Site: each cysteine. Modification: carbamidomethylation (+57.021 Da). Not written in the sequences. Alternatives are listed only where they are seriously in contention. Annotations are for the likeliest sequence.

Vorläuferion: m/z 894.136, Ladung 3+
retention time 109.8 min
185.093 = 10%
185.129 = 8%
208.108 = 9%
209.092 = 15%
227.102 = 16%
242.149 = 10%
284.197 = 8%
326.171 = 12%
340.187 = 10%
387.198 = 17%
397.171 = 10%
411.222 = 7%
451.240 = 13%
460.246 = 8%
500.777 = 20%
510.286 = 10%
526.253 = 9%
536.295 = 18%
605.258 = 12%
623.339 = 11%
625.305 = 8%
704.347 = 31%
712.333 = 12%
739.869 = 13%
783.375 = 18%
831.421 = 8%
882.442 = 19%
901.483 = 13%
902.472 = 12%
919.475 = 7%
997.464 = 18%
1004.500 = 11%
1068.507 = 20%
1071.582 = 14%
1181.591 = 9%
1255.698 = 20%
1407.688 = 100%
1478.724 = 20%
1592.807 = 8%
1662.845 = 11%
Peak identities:
int PS 185.093
int LA 185.129
b2-18 208.108
b2-17 209.092
int PE 227.102
int AVA 242.149
int LAV 284.197
int PDL 326.171
int PEL 340.187
y3 387.198
int PSPD 397.171
int LAPE 411.222
int PELAD 526.253
b6-17 605.258
int PSPDLL 623.339
y5 625.305
y13^2 704.347
y6 712.333
y14^2 739.869
y7 783.375
b8-17 831.421
y8 882.442
b9-18 901.483
y9 997.464
y10 1068.507
b11-18 1071.582
y11 1181.591
b13-18 1255.698
y13 1407.688
y14 1478.724
y16 1662.845
Best hit: QPPSPDLLAVALAPELADVASTHPDR
Certainty: fairly confident, 90%
Mods: none; Theoretical neutral mass: 2679.3868 Da; Share of listed intensity explained: 82%; Organism: Myxococcus xanthus

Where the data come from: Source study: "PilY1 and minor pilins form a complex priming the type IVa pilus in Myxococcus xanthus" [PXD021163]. Biological source: Myxococcus xanthus DK 1622. Experimental condition: strain: DK1622 derivative. Digested with trypsin. Data acquired on Q Exactive.